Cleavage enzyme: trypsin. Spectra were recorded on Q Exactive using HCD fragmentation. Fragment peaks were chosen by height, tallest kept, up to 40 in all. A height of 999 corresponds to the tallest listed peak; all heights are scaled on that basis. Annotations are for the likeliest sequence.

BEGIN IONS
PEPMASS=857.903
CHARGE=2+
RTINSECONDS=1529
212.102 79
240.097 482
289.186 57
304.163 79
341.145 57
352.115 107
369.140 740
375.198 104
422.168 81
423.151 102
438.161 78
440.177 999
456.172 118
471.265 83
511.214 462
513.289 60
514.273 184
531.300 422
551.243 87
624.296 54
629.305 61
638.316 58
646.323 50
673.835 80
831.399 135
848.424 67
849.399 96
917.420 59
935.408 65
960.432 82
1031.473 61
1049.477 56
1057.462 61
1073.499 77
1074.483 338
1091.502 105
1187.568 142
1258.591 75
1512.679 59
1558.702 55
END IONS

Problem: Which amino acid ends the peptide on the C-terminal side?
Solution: Arginine (R).

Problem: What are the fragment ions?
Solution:
mz,ion
304.163,y2 +ER
531.300,y4 +AR
646.323,y5 +D
848.424,y7 +TT
1091.502,y9 +NE
638.316,y11^2+ +AI
673.835,y12^2+ +A
240.097,b2 +[Gln->pyro-Glu]-QQ
369.140,b3 +E
440.177,b4 +A
511.214,b5 +A
624.296,b6 +I
513.289,y4-H2O
514.273,y4-NH3
629.305,y5-NH3
831.399,y7-NH3
960.432,y8-NH3
1073.499,y9-H2O
1074.483,y9-NH3
1187.568,y10-NH3
1258.591,y11-NH3
352.115,b3-NH3
422.168,b4-H2O
423.151,b4-NH3
212.102,a2
341.145,a3

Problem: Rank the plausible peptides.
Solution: [Gln->pyro-Glu]-QQEAAINETTDARER
Match confidence: very strong
Runners-up: none

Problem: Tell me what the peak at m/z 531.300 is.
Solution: The ion at m/z 531.300 is y4, corresponding to the last 4 residues (ARER), charge 1+.

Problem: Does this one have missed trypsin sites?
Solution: No cut occurred after R13, so the count is 1.

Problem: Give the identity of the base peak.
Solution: Peak at m/z 440.177, assigned b4: the first 4 residues (QQEA), charge 1+.